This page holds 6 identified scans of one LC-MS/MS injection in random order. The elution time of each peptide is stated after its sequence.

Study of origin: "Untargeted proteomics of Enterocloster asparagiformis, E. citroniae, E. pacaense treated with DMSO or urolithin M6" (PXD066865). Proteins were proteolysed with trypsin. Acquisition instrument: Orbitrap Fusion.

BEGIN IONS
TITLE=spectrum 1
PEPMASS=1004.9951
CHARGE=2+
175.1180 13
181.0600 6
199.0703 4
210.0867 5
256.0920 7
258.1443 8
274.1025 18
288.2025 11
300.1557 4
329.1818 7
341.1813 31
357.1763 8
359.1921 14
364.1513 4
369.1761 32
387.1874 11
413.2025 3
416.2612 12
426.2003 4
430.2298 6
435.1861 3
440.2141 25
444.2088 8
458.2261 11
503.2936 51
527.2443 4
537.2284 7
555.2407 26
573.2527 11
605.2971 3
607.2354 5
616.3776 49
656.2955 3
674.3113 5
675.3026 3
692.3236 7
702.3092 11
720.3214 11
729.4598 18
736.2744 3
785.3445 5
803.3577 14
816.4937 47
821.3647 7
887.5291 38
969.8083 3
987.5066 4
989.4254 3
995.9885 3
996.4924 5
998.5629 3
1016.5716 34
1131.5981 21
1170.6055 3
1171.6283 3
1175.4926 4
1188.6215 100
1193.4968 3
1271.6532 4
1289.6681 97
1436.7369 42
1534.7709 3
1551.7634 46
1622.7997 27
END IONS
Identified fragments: 175.1180 -> y1, 199.0703 -> b2-18, 256.0920 -> b3-18, 258.1443 -> internal SGL, 274.1025 -> b3, 288.2025 -> y2, 300.1557 -> internal LAD, 329.1818 -> internal LSQ, 357.1763 -> internal GLAD, 359.1921 -> a4, 364.1513 -> internal DFT, 369.1761 -> b4-18, 387.1874 -> b4, 416.2612 -> y3, 430.2298 -> a5, 435.1861 -> internal ADFT, 440.2141 -> b5-18, 458.2261 -> b5, 503.2936 -> y4, 555.2407 -> b6-18, 573.2527 -> b6, 616.3776 -> y5, 692.3236 -> a7, 702.3092 -> b7-18, 720.3214 -> b7, 729.4598 -> y6, 803.3577 -> b8-18, 816.4937 -> y7, 821.3647 -> b8, 887.5291 -> y8, 995.9885 -> precursor-18^2, 996.4924 -> precursor-18^2 isotope, 998.5629 -> y9-18, 1016.5716 -> y9, 1131.5981 -> y10, 1170.6055 -> y11-18, 1175.4926 -> b12-18, 1188.6215 -> y11, 1193.4968 -> b12, 1271.6532 -> y12-18, 1289.6681 -> y12, 1436.7369 -> y13, 1551.7634 -> y14, 1622.7997 -> y15
Proposed sequence: ESGLADFTGDEASILSQIR (confidence 99%)
Eluted at 135.4 min

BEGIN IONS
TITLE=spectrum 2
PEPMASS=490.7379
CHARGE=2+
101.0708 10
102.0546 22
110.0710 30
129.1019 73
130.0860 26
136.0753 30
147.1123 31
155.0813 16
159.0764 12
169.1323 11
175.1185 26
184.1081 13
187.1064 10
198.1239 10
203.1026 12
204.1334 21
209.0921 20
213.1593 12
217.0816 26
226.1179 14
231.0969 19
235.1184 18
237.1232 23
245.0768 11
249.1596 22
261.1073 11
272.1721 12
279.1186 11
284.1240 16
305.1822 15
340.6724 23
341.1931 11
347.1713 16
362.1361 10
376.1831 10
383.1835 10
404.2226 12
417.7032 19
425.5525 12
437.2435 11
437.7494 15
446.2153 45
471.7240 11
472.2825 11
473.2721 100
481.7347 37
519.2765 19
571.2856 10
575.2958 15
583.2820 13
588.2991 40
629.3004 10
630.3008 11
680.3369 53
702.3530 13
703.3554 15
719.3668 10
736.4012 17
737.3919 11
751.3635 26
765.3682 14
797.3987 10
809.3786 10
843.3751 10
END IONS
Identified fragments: 101.0708 -> a2, 129.1019 -> y1-18, 130.0860 -> y1-17, 136.0753 -> immonium Y, 147.1123 -> y1, 187.1064 -> y2-17, 204.1334 -> y2, 284.1240 -> internal DPA, 305.1822 -> y3, 376.1831 -> y7^2, 417.7032 -> y8-18^2, 446.2153 -> y9-18^2, 473.2721 -> y5, 481.7347 -> precursor-18^2, 588.2991 -> y6, 751.3635 -> y7
Proposed sequence: AGTYDPATGK (confidence 99%)
Eluted at 36.4 min

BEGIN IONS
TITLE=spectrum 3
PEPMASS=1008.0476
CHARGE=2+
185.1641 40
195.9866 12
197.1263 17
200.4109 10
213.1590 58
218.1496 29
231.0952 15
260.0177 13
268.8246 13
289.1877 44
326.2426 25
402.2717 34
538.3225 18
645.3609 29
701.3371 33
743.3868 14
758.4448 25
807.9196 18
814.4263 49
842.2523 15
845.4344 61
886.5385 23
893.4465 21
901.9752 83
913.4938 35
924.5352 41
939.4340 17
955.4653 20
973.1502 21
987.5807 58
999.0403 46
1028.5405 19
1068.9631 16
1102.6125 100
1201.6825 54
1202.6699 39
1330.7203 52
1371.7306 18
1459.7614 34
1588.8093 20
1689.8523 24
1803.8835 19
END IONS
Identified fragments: 185.1641 -> a2, 213.1590 -> b2, 218.1496 -> y2, 289.1877 -> y3, 326.2426 -> b3, 402.2717 -> y4, 538.3225 -> b5-18, 645.3609 -> y6, 758.4448 -> y7, 814.4263 -> b7, 845.4344 -> y15^2, 886.5385 -> y8, 893.4465 -> y16-17^2, 901.9752 -> y16^2, 913.4938 -> b8, 987.5807 -> y9, 999.0403 -> precursor-18^2, 1102.6125 -> y10, 1201.6825 -> y11, 1330.7203 -> y12, 1459.7614 -> y13, 1588.8093 -> y14, 1689.8523 -> y15
Proposed sequence: VLLTEEEVDTKINEIAAK (confidence 99%)
Eluted at 105.7 min

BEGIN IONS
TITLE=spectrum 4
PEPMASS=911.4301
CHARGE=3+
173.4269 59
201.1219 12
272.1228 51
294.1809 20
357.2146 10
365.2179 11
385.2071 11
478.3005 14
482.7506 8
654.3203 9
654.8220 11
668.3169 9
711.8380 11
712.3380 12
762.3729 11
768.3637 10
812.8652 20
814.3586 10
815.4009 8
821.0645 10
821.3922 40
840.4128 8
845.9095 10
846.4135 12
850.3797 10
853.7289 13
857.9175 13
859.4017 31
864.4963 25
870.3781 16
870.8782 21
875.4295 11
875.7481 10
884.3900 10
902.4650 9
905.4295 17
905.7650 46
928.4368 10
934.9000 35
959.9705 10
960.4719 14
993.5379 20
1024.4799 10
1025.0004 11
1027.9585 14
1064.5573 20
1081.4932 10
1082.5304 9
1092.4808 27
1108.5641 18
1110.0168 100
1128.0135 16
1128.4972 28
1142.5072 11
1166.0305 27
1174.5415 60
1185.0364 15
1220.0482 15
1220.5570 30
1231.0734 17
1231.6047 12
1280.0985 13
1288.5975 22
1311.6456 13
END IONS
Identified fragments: 272.1228 -> b3, 294.1809 -> y2, 357.2146 -> a4, 365.2179 -> y3, 385.2071 -> b4, 478.3005 -> y4, 668.3169 -> b12^2, 711.8380 -> b13^2, 712.3380 -> b13^2 isotope, 812.8652 -> b15^2, 814.3586 -> b8, 845.9095 -> y15^2, 846.4135 -> y15^2 isotope, 859.4017 -> y23^3, 864.4963 -> y8, 870.3781 -> b16^2, 870.8782 -> b16^2 isotope, 905.4295 -> precursor-18^3, 905.7650 -> precursor-17^3, 934.9000 -> b17^2, 959.9705 -> y17^2, 960.4719 -> y17^2 isotope, 993.5379 -> y9, 1024.4799 -> y18^2, 1081.4932 -> y19^2, 1092.4808 -> b20^2, 1108.5641 -> y10, 1110.0168 -> y20^2, 1128.0135 -> b21^2, 1166.0305 -> y21-17^2, 1174.5415 -> y21^2, 1220.0482 -> b23^2, 1220.5570 -> b23^2 isotope, 1231.0734 -> y22^2, 1280.0985 -> y23-17^2, 1288.5975 -> y23^2
Proposed sequence: GVDLEGNEVERHSSDDEPFAALAFK (confidence 99%)
Eluted at 107.3 min

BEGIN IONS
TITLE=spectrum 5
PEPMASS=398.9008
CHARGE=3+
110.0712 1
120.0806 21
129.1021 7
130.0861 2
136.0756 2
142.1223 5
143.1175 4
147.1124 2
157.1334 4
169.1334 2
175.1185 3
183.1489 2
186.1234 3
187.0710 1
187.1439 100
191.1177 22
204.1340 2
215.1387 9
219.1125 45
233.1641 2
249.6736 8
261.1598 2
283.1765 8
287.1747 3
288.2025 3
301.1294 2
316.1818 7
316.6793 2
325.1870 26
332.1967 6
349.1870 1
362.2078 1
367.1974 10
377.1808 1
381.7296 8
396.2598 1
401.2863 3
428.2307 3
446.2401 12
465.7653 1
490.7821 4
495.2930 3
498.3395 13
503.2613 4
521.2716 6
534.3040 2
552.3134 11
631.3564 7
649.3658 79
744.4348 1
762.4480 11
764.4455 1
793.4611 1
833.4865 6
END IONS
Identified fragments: 120.0806 -> immonium F, 129.1021 -> y1-18, 130.0861 -> y1-17, 136.0756 -> immonium Y, 147.1124 -> y1, 186.1234 -> y2-18, 187.1439 -> a2, 191.1177 -> internal FA-28, 204.1340 -> y2, 215.1387 -> b2, 219.1125 -> internal FA, 233.1641 -> internal IF-28, 261.1598 -> internal IF, 283.1765 -> internal PGK, 325.1870 -> y6^2, 332.1967 -> internal IFA, 349.1870 -> y3-18, 362.2078 -> b3, 367.1974 -> y3, 381.7296 -> y7^2, 396.2598 -> internal LPGK, 446.2401 -> internal PGKY, 490.7821 -> y9^2, 495.2930 -> y4, 503.2613 -> internal PGKYG, 552.3134 -> y5, 649.3658 -> y6, 762.4480 -> y7, 833.4865 -> y8
Proposed sequence: TIFALPGKYGK (confidence 99%)
Eluted at 83.0 min

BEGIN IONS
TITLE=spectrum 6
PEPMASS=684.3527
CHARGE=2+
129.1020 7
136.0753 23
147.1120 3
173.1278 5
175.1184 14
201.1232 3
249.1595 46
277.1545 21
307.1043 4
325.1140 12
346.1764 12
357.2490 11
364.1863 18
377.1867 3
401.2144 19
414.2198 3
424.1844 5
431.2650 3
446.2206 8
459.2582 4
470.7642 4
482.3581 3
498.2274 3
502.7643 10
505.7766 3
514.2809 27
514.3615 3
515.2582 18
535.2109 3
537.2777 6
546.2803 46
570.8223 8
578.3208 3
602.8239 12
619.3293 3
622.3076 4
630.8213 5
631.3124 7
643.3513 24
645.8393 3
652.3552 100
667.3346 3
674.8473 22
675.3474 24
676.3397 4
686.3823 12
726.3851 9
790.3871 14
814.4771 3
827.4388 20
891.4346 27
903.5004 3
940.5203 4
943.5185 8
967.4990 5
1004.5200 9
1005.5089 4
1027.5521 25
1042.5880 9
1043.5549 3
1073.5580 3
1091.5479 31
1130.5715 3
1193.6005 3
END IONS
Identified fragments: 136.0753 -> immonium Y, 173.1278 -> internal LS-28, 175.1184 -> y1, 201.1232 -> internal LS, 249.1595 -> a2, 277.1545 -> b2, 346.1764 -> b3-18, 364.1863 -> b3, 377.1867 -> internal TM[+15.9949]K, 401.2144 -> y3, 414.2198 -> y7-64^2, 446.2206 -> y7^2, 459.2582 -> b4-18, 470.7642 -> y8-64^2, 498.2274 -> y4-17, 502.7643 -> y8^2, 514.2809 -> y9-64^2, 515.2582 -> y4, 537.2777 -> y9-18^2, 546.2803 -> y9^2, 570.8223 -> y10-64^2, 578.3208 -> b5, 602.8239 -> y10^2, 643.3513 -> y5, 652.3552 -> precursor-64^2, 675.3474 -> precursor-18^2, 726.3851 -> y6-64, 790.3871 -> y6, 827.4388 -> y7-64, 891.4346 -> y7, 940.5203 -> y8-64, 967.4990 -> b8, 1004.5200 -> y8, 1027.5521 -> y9-64, 1091.5479 -> y9
Proposed sequence: YLSLTM[+15.9949]KNPER (confidence 99%)
Eluted at 54.4 min